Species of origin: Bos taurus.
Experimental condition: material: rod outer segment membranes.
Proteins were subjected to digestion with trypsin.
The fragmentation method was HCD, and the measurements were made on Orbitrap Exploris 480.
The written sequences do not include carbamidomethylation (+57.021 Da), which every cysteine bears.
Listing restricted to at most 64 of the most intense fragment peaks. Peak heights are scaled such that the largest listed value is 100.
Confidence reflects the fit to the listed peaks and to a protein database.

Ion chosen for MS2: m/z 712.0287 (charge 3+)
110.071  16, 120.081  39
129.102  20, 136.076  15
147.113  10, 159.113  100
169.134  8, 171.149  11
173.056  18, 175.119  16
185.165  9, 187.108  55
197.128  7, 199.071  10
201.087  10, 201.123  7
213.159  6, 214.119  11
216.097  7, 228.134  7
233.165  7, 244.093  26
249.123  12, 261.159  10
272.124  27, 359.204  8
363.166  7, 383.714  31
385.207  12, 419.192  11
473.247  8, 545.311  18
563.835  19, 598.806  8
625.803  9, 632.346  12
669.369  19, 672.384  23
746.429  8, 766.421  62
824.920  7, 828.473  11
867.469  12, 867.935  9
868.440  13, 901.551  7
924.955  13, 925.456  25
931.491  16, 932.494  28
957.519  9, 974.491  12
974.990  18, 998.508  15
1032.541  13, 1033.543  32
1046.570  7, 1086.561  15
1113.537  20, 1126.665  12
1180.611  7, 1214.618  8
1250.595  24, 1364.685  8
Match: SVVNSGNLLHDMTPPVNPSR
Match probability: 99%
Modified residues: none; Mass error: +0.3 ppm; Intensity explained: 49%; Cleavages seen: 12 of 19; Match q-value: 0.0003; Source protein: Calnexin (CANX, A7Z066); Species: Bos taurus; Precursor neutral mass: 2133.064 Da; Termini: one end was not made by the enzyme
Matched peaks: y1 +R = 175.12; y3 +PS = 359.20; y4 +N = 473.25; y6 +PV = 669.37; y7 +P = 766.42; y7^2 = 383.71; y8 +T = 867.47; y9 +M = 998.51; y10 +D = 1113.54; y11 +H = 1250.60; y11^2 = 625.80; y16^2 = 867.94; y17^2 +N = 924.96; y18^2 +V = 974.49; b2 +SV = 187.11; a2 = 159.11; internal PV-28 = 169.13; internal PV = 197.13; internal VN = 214.12; internal NL = 228.13; imm H = 110.07; y16^2 M+1 = 868.44; y17^2 M+1 = 925.46; y18^2 M+1 = 974.99